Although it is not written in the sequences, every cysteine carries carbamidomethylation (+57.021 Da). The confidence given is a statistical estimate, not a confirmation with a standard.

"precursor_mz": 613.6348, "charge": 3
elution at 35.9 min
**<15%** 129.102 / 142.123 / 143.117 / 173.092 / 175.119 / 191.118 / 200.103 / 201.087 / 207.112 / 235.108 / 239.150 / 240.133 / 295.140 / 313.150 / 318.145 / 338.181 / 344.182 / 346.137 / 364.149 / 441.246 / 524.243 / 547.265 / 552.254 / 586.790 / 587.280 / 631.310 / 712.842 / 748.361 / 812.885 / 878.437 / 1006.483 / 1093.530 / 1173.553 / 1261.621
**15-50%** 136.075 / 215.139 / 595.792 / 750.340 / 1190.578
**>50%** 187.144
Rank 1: TIEAYAPSQKPEGERY
Reliability: very strong, 99%
Modifications: none | Chemical formula: C81H123N21O28 | Theoretical neutral mass: 1837.8846 Da | Precursor error: -1.1 ppm | Backbone bonds with an ion: 11 of 15 | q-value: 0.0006 | Source protein: Multifunctional fusion protein (rbcS, G9FID9) | Species: Phaeocystis antarctica | Precursor neutral mass: 1837.883 Da | Termini: one end was not made by the enzyme | Order not shown by the fragments: T1-I2, P11-E12, G13-E14, R15-Y16
Peak identities: 338.181 [y2 +RY], 524.243 [y4 +GE], 750.340 [y6 +PE], 878.437 [y7 +K], 1006.483 [y8 +Q], 1093.530 [y9 +S], 547.265 [y9++], 1190.578 [y10 +P], 595.792 [y10++], 1261.621 [y11 +A], 631.310 [y11++], 712.842 [y12++ +Y], 748.361 [y13++ +A], 812.885 [y14++ +E], 215.139 [b2 +TI], 344.182 [b3 +E], 318.145 [y5-H2O++], 1173.553 [y10-NH3], 586.790 [y10-H2O++], 587.280 [y10-NH3++], 187.144 [a2], 173.092 [internal EA-CO], 201.087 [internal EA], 207.112 [internal AY-CO], 235.108 [internal AY], 295.140 [internal PSQ-H2O], 313.150 [internal PSQ], 346.137 [internal EAY-H2O], 364.149 [internal EAY], 441.246 [internal PSQK], 136.075 [imm. Y]

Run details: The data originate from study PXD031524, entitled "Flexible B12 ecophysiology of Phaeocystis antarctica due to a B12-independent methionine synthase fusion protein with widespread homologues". Material from Phaeocystis antarctica was analysed. The proteins were cleaved with trypsin. Data acquired on Q Exactive.